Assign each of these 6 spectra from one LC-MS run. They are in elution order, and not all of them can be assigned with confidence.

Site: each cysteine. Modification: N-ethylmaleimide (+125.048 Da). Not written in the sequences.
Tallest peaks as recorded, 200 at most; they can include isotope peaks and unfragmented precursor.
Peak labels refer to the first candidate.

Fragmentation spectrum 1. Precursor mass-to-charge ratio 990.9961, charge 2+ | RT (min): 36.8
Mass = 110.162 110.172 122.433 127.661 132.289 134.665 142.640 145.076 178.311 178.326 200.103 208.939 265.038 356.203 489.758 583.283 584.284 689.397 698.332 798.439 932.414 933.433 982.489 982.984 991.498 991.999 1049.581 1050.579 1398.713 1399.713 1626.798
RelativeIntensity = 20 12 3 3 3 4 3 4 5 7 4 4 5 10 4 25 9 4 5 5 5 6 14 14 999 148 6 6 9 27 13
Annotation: 583.283 = y5, 932.414 = y8 +PHD, 200.103 = b2 +AQ, 356.203 = b3 +R, 1049.581 = b10, 1398.713 = b13 +PHD, 982.489 = prec-NH3^2, 584.284 = y5 M+1, 982.984 = prec-NH3^2 M+1, 1050.579 = b10 M+1
Peptide call: AQRPAPESIVPHDYSASR
P(correct): 0.60
Neutral mass: 1979.978 Da

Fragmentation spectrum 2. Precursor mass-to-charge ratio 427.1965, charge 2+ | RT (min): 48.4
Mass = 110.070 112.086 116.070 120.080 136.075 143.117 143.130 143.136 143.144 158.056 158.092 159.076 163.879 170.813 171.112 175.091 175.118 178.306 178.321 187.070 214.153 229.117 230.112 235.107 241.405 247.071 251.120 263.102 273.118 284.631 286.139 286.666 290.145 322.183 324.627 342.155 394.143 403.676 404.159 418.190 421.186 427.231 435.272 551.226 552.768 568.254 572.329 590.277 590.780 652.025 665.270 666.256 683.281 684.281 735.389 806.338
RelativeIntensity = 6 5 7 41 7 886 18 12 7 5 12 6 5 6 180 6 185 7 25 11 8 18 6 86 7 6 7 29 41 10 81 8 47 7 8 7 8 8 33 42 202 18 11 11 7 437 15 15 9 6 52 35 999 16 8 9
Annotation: 175.118 = y1 +R, 290.145 = y2 +D, 421.186 = y3 +M, 568.254 = y4 +F, 284.631 = y4^2, 683.281 = y5 +D, 171.112 = b2 +GL, 286.139 = b3 +D, 158.092 = y1-NH3, 273.118 = y2-NH3, 404.159 = y3-NH3, 551.226 = y4-NH3, 665.270 = y5-H2O, 666.256 = y5-NH3, 143.117 = a2, 418.190 = prec-H2O^2, 229.117 = LD internal, 235.107 = DF-CO internal, 263.102 = DF internal, 394.143 = DFM internal, 112.086 = Imm-R-NH3, 120.080 = Imm-F, 684.281 = y5 M+1
Peptide call: GLDFMDR
P(correct): 0.99
Mods: none; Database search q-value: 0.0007; Neutral mass: 852.378 Da

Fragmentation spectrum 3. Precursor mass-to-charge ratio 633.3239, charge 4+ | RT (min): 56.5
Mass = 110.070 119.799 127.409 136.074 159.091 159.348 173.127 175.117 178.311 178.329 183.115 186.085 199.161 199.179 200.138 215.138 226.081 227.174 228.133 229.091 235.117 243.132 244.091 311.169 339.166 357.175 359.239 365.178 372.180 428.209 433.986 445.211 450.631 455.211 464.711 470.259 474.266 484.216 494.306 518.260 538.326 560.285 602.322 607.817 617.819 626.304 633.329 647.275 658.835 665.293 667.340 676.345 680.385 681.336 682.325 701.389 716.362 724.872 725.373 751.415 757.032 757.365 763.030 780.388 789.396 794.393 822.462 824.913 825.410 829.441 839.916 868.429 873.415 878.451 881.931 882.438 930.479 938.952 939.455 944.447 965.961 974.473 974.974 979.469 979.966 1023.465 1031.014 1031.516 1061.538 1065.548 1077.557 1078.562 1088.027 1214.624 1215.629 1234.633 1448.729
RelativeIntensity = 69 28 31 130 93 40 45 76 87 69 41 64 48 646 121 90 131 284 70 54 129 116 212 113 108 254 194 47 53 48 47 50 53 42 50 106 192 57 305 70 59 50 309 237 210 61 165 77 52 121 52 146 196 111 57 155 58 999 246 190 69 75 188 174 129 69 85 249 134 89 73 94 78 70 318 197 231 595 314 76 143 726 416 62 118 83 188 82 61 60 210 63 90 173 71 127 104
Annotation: 175.117 = y1 +R, 359.239 = y3 +AI, 474.266 = y4 +D, 602.322 = y5 +Q, 701.389 = y6 +V, 829.441 = y7 +Q, 1077.557 = y9 +FT, 1214.624 = y10 +H, 607.817 = y10^2, 676.345 = y11^2 +H, 1448.729 = y12 +P, 724.872 = y12^2, 789.396 = y13^2 +E, 824.913 = y14^2 +A, 881.931 = y15^2 +N, 938.952 = y16^2 +N, 626.304 = y16^3, 974.473 = y17^2 +A, 1031.014 = y18^2 +L, 1088.027 = y19^2 +N, 227.174 = b2 +IL, 470.259 = b4 +EN, 658.835 = b12^2, 667.340 = y11-H2O^2, 716.362 = y12-NH3^2, 780.388 = y13-H2O^2, 873.415 = y15-NH3^2, 965.961 = y17-NH3^2, 199.179 = a2, 186.085 = AN internal, 200.138 = NL-CO internal, 215.138 = LE-CO internal, 226.081 = EN-H2O internal, 228.133 = NL internal, 229.091 = NN internal, 235.117 = PH internal, 243.132 = LE internal, 244.091 = EN internal, 339.166 = LEN-H2O internal, 357.175 = LEN internal, 372.180 = PHH internal, 428.209 = ENLA internal, 110.070 = Imm-H, 725.373 = y12^2 M+1, 825.410 = y14^2 M+1, 882.438 = y15^2 M+1, 939.455 = y16^2 M+1, 974.974 = y17^2 M+1, 1031.516 = y18^2 M+1, 1078.562 = y9 M+1, 1215.629 = y10 M+1
Peptide call: ILENLANNAEPHHFTQVQDAIR
P(correct): 0.99
Mods: none; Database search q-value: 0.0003; Taxon: Rhodotorula toruloides; Neutral mass: 2529.266 Da
Probably co-isolated: YGPSLM[+15.9949]PGGSNAAWPHIK [z=3] - 494.306 = y4, 518.260 = b5, 665.293 = b6, 680.385 = y5, 822.462 = y7, 1234.633 = y12

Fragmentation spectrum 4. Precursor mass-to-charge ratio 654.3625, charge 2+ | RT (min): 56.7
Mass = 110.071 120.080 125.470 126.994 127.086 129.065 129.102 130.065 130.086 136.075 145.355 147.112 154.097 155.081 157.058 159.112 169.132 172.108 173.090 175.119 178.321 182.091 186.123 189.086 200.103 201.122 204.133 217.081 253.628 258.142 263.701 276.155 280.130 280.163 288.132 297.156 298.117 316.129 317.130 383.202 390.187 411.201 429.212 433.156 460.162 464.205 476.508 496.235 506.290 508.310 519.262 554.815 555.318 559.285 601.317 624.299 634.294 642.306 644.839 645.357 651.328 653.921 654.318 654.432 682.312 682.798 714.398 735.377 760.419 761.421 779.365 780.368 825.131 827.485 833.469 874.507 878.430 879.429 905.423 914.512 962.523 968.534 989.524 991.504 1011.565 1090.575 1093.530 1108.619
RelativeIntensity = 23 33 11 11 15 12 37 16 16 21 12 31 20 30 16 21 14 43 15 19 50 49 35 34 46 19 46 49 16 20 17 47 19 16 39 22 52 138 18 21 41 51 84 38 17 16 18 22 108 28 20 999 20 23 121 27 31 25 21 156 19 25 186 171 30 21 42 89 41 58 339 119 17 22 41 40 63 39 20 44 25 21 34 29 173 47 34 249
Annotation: 147.112 = y1 +K, 276.155 = y2 +E, 601.317 = y5 +PVE, 714.398 = y6 +L, 827.485 = y7 +L, 914.512 = y8 +S, 1011.565 = y9 +P, 506.290 = y9^2, 1108.619 = y10 +P, 554.815 = y10^2, 200.103 = b2 +QA, 297.156 = b3 +P, 129.102 = y1-H2O, 130.086 = y1-NH3, 258.142 = y2-H2O, 182.091 = b2-H2O, 280.130 = b3-NH3, 464.205 = b5-NH3, 172.108 = a2, 645.357 = prec-H2O^2, 201.122 = SL internal, 508.310 = PPSLL internal, 555.318 = y10^2 M+1
Peptide call: QAPPSLLPVEEK
P(correct): 0.99
Mods: none; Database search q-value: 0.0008; Neutral mass: 1306.710 Da

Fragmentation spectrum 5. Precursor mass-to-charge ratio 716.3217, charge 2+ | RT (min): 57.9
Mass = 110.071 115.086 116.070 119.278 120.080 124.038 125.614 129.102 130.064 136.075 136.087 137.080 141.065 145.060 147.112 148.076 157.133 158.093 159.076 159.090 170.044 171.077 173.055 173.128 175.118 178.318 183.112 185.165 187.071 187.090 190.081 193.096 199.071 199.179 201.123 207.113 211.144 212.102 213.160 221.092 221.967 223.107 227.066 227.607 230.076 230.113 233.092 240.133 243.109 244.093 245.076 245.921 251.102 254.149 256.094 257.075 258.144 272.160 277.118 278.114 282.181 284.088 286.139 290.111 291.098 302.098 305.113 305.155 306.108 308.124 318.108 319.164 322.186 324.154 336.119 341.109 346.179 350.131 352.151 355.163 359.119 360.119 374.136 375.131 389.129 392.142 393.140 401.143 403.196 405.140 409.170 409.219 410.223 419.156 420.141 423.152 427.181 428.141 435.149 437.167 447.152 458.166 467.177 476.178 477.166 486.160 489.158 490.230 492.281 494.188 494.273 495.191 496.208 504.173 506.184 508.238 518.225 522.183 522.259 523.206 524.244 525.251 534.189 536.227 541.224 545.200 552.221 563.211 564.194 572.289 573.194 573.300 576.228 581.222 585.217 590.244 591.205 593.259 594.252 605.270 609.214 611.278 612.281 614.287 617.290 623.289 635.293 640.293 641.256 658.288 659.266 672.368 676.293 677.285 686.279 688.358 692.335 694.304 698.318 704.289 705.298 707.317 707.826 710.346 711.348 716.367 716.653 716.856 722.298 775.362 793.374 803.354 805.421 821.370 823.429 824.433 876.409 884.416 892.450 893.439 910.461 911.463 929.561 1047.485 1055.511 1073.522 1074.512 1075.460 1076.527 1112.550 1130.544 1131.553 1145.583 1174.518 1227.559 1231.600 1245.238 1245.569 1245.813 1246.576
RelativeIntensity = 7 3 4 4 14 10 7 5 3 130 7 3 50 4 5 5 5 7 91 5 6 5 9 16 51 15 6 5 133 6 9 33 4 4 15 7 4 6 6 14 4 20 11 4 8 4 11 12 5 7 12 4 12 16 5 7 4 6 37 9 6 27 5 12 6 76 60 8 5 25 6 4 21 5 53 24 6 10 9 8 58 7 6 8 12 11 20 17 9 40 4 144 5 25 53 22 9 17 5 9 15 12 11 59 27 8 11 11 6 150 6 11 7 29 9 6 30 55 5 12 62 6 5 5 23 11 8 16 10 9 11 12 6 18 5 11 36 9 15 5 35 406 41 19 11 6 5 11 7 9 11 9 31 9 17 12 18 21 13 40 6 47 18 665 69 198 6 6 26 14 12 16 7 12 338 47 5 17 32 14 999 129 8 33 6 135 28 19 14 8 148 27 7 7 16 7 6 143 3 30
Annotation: 175.118 = y1 +R, 322.186 = y2 +F, 409.219 = y3 +S, 524.244 = y4 +D, 611.278 = y5 +S, 710.346 = y6 +V, 823.429 = y7 +I, 910.461 = y8 +S, 1073.522 = y9 +Y, 1130.544 = y10 +G, 1245.569 = y11 +D, 623.289 = y11^2, 187.071 = b2 +GE, 302.098 = b3 +D, 359.119 = b4 +G, 522.183 = b5 +Y, 609.214 = b6 +S, 722.298 = b7 +I, 821.370 = b8 +V, 158.093 = y1-NH3, 594.252 = y5-NH3, 692.335 = y6-H2O, 805.421 = y7-H2O, 892.450 = y8-H2O, 893.439 = y8-NH3, 1055.511 = y9-H2O, 1227.559 = y11-H2O, 614.287 = y11-H2O^2, 284.088 = b3-H2O, 341.109 = b4-H2O, 504.173 = b5-H2O, 591.205 = b6-H2O, 704.289 = b7-H2O, 803.354 = b8-H2O, 159.076 = a2, 494.188 = a5, 581.222 = a6, 694.304 = a7, 793.374 = a8, 707.317 = prec-H2O^2, 145.060 = DG-CO internal, 173.055 = DG internal, 173.128 = SI-CO internal, 183.112 = SI-H2O internal, 185.165 = IV-CO internal, 193.096 = GY-CO internal, 201.123 = SI internal, 213.160 = IV internal, 221.092 = GY internal, 223.107 = YS-CO internal, 227.066 = ED-H2O internal, 233.092 = YS-H2O internal, 245.076 = ED internal, 251.102 = YS internal, 290.111 = GYS-H2O internal, 308.124 = GYS internal, 336.119 = DGY internal, 350.131 = DSF internal, 423.152 = DGYS internal, 437.167 = SDSF internal, 120.080 = Imm-F, 136.075 = Imm-Y, 137.080 = Imm-Y M+1, 360.119 = b4 M+1, 410.223 = y3 M+1, 495.191 = a5 M+1, 525.251 = y4 M+1, 612.281 = y5 M+1, 705.298 = b7-H2O M+1, 711.348 = y6 M+1, 824.433 = y7 M+1, 911.463 = y8 M+1, 1131.553 = y10 M+1, 1246.576 = y11 M+1
Peptide call: GEDGYSIVSDSFR
P(correct): 0.99
Mods: none; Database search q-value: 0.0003; Neutral mass: 1430.629 Da

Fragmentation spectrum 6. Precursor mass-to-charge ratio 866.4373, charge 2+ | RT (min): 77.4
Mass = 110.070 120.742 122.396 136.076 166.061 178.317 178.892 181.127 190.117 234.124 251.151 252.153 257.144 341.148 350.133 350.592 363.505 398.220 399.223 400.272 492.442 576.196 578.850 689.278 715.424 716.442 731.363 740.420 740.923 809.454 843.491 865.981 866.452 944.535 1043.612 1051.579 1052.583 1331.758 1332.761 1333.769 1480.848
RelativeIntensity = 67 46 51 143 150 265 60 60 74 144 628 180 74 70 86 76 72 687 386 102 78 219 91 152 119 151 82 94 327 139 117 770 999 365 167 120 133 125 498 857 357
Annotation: 400.272 = y3 +PRK, 843.491 = y7, 944.535 = y8 +T, 1043.612 = y9 +V, 578.850 = y10^2 +L, 576.196 = b5, 689.278 = b6 +L, 136.076 = Imm-Y
Peptide call: [-17.0265]-QDAYDLVTGTWVPRK
P(correct): 0.90
Mods: cyclisation to pyroglutamate on the N-terminus; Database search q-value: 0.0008; Neutral mass: 1730.860 Da

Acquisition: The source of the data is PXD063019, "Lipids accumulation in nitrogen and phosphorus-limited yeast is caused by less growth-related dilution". The study covers Yarrowia lipolytica and Rhodotorula toruloides. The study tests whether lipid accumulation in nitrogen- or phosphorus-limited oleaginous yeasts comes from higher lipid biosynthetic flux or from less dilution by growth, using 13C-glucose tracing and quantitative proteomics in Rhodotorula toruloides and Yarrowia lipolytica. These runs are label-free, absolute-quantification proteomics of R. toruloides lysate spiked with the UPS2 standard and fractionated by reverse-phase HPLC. Peptides were produced with trypsin as the protease. Tandem mass spectra were obtained by HCD.